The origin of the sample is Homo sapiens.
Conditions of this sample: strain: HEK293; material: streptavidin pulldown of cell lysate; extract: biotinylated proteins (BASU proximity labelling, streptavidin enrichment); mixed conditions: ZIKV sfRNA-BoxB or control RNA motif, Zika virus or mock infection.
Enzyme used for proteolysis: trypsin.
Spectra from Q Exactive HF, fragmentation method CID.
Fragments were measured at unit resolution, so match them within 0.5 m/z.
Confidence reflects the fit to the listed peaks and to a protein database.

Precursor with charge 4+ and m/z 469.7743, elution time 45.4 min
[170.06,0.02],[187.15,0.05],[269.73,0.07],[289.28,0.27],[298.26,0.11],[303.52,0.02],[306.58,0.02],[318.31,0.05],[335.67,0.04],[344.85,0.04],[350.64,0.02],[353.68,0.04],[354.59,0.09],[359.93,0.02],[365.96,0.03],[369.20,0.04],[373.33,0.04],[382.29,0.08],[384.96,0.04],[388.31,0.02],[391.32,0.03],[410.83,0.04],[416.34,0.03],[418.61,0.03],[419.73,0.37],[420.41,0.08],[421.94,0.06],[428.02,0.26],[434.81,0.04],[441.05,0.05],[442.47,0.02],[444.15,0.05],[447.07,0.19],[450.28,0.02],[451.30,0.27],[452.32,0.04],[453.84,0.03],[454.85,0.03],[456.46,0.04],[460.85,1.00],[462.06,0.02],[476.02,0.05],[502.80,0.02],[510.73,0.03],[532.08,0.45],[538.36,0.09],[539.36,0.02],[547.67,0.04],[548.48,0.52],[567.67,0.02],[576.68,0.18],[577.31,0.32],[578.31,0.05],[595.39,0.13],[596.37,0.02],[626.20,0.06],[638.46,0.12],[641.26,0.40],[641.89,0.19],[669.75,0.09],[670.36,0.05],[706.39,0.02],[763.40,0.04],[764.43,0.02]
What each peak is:
y3++ 298.26
y5-H2O++ 382.29
y5++ 391.32
b2++ 419.73
y1+ 451.30
y1+ 13C 452.32
y2+ 538.36
y2+ 13C 539.36
b4++ 548.48
b5++ 577.31
y3+ 595.39
y3+ 13C 596.37
b6++ 641.26
b7++ 669.75
Suggested sequence: (tmtpro)-K(tmtpro)TPC(cam)GEGSK(tmtpro), high
Formula: C62[13C]21H141N15[15N]6O24S | Error: -1.3 ppm | Matched intensity: 37% | Backbone bonds with an ion: 6 of 8 | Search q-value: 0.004 | Protein's organism: Homo sapiens | Order not shown by the fragments: K1-T2, P3-C4